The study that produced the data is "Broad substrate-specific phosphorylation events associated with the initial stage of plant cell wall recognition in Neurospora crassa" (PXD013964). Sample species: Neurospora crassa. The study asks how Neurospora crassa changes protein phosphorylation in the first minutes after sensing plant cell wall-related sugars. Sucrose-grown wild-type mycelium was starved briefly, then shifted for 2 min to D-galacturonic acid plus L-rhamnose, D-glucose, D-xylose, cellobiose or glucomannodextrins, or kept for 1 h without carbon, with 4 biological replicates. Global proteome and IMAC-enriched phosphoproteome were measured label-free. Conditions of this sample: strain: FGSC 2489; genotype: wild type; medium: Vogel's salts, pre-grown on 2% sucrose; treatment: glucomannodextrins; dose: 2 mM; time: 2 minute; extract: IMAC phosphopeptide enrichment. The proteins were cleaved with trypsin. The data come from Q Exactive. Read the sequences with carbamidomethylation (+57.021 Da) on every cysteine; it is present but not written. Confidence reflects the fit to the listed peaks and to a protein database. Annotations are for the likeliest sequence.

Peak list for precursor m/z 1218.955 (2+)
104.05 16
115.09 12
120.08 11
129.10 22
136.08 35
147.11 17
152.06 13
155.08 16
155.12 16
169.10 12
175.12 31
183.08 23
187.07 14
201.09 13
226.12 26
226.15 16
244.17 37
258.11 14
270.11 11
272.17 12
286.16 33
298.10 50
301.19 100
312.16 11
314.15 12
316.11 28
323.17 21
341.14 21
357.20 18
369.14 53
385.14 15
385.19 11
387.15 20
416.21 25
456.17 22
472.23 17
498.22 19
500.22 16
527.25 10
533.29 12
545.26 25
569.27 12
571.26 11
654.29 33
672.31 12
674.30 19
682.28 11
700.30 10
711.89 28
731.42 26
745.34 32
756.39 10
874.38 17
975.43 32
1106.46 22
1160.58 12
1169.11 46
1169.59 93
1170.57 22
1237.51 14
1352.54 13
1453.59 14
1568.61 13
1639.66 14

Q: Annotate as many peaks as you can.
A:
y1 +K: 147.11
y2 +P: 244.17
y3 +G: 301.19
y4 +D: 416.21
y5 +E: 545.26
y6 +E: 674.30
y7 +A: 745.34
y8 +E: 874.38
y9 +T: 975.43
y10 +M: 1106.46
y11 +M: 1237.51
y12 +D: 1352.54
y13 +T: 1453.59
y14 +D: 1568.61
y15 +A: 1639.66
b2 +EA: 201.09
b3 +D: 316.11
y1-18: 129.10
y2-18: 226.15
y5-18: 527.25
b2-18: 183.08
b3-18: 298.10
b4-18: 369.14
b7-98: 700.30
GP internal: 155.08
AD internal: 187.07
ADA internal: 258.11
DGP internal: 270.11
Imm-M: 104.05

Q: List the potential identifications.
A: EADAMS[+79.9663]IADTDMMTEAEEDGPK
Confidence in the match: 99%
Runners-up: none

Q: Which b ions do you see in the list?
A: b2 and b3.